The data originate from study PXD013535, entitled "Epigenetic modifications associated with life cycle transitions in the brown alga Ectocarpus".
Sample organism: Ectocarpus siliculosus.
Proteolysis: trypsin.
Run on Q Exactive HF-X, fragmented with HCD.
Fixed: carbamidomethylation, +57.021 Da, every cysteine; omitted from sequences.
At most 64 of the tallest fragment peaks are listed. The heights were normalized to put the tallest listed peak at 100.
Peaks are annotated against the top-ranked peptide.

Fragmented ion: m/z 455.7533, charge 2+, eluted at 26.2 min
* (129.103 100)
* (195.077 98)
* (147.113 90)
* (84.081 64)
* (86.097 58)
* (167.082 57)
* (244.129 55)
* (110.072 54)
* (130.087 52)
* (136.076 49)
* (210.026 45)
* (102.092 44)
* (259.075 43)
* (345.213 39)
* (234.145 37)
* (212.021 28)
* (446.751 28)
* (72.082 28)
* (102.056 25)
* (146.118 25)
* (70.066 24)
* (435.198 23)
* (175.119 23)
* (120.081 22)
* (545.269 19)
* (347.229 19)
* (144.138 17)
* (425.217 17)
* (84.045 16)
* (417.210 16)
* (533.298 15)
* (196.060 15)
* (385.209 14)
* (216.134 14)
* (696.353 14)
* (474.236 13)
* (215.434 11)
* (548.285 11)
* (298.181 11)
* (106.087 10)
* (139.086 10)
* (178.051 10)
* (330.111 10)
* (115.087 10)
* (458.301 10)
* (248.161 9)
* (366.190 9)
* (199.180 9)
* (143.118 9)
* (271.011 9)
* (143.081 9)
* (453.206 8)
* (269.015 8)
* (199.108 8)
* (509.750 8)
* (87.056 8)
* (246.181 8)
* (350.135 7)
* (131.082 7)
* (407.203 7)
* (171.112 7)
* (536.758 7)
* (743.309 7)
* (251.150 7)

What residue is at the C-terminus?
Lysine [K].

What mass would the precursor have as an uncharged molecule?
Applying (m/z − 1.00728) × 2 yields 909.492 Da.

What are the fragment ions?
{"y_1-18": 129.103, "y_1": 147.113, "imm K-17": 84.081, "imm L/I": 86.097, "imm H": 110.072, "y_1-17": 130.087, "y_3": 345.213, "parent-18(2+)": 446.751, "imm V": 72.082, "a_1": 102.056, "imm P": 70.066, "b_4-18": 435.198, "a_4": 425.217, "imm E-18": 84.045, "b_5-18": 548.285, "y_5(2+)": 298.181, "y_4": 458.301, "y_2": 248.161, "b_4": 453.206}

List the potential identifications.
ESVHIPTK, probability 99%

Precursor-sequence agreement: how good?
By calculation the m/z is 455.7533, which means an error of +0.1 ppm.

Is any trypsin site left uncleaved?
No.

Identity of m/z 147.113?
The peak at m/z 147.113 is y_1: the last residue (K), charge 1+.